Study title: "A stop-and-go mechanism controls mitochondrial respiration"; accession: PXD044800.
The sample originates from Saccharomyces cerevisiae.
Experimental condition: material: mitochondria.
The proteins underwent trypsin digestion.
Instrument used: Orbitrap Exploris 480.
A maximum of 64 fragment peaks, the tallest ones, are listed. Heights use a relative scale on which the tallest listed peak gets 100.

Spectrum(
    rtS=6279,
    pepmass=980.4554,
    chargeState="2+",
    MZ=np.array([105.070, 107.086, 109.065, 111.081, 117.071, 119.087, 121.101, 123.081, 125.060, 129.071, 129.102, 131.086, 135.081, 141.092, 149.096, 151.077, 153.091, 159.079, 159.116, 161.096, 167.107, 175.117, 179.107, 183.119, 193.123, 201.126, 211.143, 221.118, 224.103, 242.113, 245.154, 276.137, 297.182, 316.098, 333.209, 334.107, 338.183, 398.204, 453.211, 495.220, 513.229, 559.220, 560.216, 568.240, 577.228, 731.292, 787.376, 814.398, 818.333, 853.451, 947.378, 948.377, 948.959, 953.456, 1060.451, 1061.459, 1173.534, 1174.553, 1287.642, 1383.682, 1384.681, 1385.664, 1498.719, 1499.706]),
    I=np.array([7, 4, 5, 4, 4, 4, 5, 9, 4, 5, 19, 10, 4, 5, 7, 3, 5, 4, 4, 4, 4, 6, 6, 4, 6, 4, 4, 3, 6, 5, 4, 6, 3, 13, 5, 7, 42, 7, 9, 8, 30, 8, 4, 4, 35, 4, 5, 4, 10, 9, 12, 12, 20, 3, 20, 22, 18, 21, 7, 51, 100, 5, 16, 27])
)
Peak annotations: y1 at 175.117; y2 at 338.183; y3 at 453.211; y4 at 568.240; y5 at 731.292; y6 at 818.333; y7 at 947.378; y8 at 1060.451; y9 at 1173.534; y11 at 1383.682; y12 at 1498.719; b3 at 334.107; b5 at 577.228; b7 at 787.376; b3-H2O at 316.098; b4-CH4SO at 398.204; b5-CH4SO at 513.229; b5-H2O at 559.220; a2 at 159.079; y7 isotope at 948.377; y8 isotope at 1061.459
Possible identities:
- (fo)-GTM(ox)KDPIIIESYDDYR [85%]
- none of these [15%]
Molecular formula: C85H130N20O31S
Monoisotopic mass: 1958.8932 Da
Mass error: +1.6 ppm
Matched intensity: 47%
Cleavages seen: 12 of 15
Precursor neutral mass: 1958.896 Da
Stretches of unproven order: G1-M3, P6-I7